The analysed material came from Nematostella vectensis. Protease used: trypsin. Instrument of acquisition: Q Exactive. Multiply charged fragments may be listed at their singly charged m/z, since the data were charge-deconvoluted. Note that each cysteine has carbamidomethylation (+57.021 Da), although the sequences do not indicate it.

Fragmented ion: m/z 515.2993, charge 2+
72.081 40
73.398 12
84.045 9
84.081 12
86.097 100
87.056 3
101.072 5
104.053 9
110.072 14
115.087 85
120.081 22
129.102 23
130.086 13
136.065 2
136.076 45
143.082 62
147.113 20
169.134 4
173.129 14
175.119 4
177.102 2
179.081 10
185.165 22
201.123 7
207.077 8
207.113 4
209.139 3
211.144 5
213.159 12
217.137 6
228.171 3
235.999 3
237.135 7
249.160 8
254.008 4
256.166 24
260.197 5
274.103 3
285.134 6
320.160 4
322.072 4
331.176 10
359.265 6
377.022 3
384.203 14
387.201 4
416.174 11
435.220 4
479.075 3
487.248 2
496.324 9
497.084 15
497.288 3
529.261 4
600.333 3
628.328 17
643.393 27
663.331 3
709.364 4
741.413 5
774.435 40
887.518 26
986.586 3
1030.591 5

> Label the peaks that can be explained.
* 72.081 = imm(V)
* 84.081 = imm(K-NH3)
* 86.097 = imm(L/I)
* 104.053 = imm(M)
* 110.072 = imm(H)
* 115.087 = a1
* 120.081 = imm(F)
* 129.102 = y1-H2O
* 130.086 = y1-NH3
* 143.082 = b1
* 147.113 = y1
* 185.165 = internal-VL-CO
* 209.139 = internal-HV-CO
* 213.159 = internal-VL
* 228.171 = a2
* 237.135 = internal-HV
* 256.166 = b2
* 260.197 = y2
* 285.134 = internal-FH
* 359.265 = y3
* 384.203 = internal-FHV
* 416.174 = internal-MFH
* 496.324 = y4
* 497.288 = internal-FHVL
* 529.261 = internal-LMFH
* 643.393 = y5
* 774.435 = y6
* 887.518 = y7

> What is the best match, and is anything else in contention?
[+43.0058]-VLMFHVLK
How sure: 85%

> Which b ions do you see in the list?
b1 and b2.

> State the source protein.
FAS1 domain-containing protein (NEMVEDRAFT_v1g957, A7SGF8), residues 80 to 87.